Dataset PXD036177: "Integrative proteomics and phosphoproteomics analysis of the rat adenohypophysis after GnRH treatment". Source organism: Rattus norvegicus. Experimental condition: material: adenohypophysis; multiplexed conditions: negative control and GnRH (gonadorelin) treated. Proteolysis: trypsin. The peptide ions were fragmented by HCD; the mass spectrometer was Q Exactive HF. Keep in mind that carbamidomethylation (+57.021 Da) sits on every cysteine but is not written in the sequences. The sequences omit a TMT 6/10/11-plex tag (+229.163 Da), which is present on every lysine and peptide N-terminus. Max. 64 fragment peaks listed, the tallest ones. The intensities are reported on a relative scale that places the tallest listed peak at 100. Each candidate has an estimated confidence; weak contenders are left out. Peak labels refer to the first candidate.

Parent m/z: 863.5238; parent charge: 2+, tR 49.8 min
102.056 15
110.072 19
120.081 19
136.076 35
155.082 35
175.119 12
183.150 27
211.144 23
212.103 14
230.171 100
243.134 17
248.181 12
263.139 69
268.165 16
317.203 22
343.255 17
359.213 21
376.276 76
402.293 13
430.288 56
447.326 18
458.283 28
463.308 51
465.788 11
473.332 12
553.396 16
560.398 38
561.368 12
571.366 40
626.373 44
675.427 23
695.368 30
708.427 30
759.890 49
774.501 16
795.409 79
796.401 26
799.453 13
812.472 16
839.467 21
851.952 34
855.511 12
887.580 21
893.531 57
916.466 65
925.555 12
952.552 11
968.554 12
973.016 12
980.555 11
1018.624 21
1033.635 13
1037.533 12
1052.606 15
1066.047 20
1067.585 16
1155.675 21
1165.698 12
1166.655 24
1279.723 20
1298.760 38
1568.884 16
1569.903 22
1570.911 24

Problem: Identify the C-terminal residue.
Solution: K, that is, lysine.

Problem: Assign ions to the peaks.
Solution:
376.28 → y1 +K
560.40 → y3 +LA
675.43 → y4 +D
774.50 → y5 +V
887.58 → y6 +L
1018.62 → y7 +M
1155.68 → y8 +H
359.21 → b1 +E
458.28 → b2 +V
571.37 → b3 +L
708.43 → b4 +H
839.47 → b5 +M
952.55 → b6 +L
1166.66 → b8 +VD
1279.72 → b9 +L
626.37 → y9-NH3++
430.29 → a2
102.06 → imm E
110.07 → imm H
230.17 → whole tag

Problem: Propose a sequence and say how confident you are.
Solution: EVLHMLVDLAK
How sure: 0.99

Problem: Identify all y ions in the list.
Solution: y1, y3, y4, y5, y6, y7 and y8.